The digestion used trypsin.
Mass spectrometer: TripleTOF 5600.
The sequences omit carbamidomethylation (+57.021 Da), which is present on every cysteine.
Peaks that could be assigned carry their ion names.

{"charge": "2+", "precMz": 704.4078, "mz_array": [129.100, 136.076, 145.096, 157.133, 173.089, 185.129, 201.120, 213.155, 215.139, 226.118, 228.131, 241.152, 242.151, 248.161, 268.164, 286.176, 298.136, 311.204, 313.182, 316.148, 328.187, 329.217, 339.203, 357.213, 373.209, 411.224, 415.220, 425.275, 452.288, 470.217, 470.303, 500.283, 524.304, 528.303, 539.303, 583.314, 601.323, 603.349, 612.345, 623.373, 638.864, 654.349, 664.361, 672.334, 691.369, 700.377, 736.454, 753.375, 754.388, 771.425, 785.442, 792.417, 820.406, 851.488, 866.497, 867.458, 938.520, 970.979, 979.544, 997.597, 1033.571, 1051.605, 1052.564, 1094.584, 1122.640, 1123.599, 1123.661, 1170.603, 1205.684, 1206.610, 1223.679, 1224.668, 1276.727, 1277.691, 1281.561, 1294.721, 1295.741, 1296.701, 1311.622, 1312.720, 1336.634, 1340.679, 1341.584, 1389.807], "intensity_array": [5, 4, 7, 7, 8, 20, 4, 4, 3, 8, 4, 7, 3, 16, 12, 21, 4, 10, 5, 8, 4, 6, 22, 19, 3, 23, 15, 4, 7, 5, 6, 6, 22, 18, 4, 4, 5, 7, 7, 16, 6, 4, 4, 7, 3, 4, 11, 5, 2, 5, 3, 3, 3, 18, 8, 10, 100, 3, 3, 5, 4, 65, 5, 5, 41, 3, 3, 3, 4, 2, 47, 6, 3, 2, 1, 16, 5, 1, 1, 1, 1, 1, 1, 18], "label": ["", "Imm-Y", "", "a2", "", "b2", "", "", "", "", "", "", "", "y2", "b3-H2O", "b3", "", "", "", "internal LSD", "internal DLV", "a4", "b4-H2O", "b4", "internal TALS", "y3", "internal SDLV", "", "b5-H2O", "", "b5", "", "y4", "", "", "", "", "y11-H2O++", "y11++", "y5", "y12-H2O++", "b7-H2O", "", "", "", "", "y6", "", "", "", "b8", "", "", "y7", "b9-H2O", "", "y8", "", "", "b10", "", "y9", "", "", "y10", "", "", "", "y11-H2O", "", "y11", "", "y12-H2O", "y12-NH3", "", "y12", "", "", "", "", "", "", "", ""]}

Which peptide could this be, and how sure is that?
IATALSDLVIYTK
Confidence: 99%

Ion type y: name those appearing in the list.
y2, y3, y4, y5, y6, y7, y8, y9, y10, y11 and y12.

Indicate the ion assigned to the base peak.
The peak at m/z 938.520 comes from y8, that is, the last 8 residues (SDLVIYTK), charge 1+.

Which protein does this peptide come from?
1-phosphatidylinositol 4,5-bisphosphate phosphodiesterase zeta-1 (PLCZ, Q7YRU3), residues 371 to 383 (shared; other genes: 1).

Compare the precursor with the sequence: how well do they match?
-0.7 ppm, based on a calculated m/z of 704.4083.